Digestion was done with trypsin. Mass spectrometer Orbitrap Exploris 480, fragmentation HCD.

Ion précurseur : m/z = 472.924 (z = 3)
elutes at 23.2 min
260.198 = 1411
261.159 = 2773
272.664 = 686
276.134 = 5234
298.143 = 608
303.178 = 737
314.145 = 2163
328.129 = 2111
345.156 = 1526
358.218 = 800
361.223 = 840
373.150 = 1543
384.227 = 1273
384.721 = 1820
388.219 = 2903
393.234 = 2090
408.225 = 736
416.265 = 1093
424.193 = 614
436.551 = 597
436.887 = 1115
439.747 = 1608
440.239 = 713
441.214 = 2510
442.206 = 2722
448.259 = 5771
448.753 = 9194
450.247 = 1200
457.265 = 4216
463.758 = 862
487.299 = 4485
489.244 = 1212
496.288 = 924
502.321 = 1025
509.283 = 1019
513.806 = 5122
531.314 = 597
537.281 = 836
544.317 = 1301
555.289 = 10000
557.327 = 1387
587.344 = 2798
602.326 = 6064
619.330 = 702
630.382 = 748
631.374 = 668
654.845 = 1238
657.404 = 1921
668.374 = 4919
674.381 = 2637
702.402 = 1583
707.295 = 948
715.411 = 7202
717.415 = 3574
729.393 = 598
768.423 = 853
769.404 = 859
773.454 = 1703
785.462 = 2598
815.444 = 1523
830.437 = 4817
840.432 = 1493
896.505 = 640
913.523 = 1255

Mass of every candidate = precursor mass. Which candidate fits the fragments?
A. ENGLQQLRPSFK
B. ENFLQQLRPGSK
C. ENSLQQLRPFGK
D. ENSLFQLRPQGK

B fits best. A count of matched b and y ions gives 1 for A, 10 for B, 2 for C and 1 for D.

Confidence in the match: 0.99
Peak labels:
| m/z | ion |
|---|---|
| 272.664 | y5 2+ |
| 373.150 | b3-H2O |
| 384.227 | y7-H2O 2+ |
| 384.721 | y7-NH3 2+ |
| 388.219 | y4 |
| 393.234 | y7 2+ |
| 448.259 | y8-H2O 2+ |
| 448.753 | y8-NH3 2+ |
| 457.265 | y8 2+ |
| 513.806 | y9 2+ |
| 544.317 | y5 |
| 555.289 | b9-NH3 2+ |
| 587.344 | y10 2+ |
| 657.404 | y6 |
| 785.462 | y7 |
| 913.523 | y8 |